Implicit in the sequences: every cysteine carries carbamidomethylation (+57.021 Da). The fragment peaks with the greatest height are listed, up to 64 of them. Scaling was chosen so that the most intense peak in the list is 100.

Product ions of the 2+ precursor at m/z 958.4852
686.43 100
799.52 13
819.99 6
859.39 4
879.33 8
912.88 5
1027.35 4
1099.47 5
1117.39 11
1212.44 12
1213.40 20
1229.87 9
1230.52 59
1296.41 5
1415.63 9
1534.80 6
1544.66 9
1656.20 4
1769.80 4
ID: NSAVEDSWDLIPESILK
Certainty: 99%
Alternatives: none in contention
Mods: none; Molecular formula: C85H134N20O30; Monoisotopic mass: 1914.9575 Da; Precursor error: -0.8 ppm; Explained intensity: 84%; Bonds covered: 6 of 16; Neutral mass: 1914.956 Da; Order not shown by the fragments: N1-V4, D6-W8, D9-L10, P12-L16
Fragment matches:
  686.43 y6
  799.52 y7
  1027.35 y9
  1099.47 b10-18
  1117.39 b10
  1212.44 b11-18
  1213.40 b11-17 or y10
  1230.52 b11
  1415.63 y12
  1544.66 y13
  1769.80 b16

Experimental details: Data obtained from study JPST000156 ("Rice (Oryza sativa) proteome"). Taxon: Oryza sativa. Sample details: material: undifferentiated cultured cells; extract: tryptic digest. Digest: trypsin. The measurements were made on LTQ Orbitrap. MS2 resolution: low (0.5 m/z tolerance).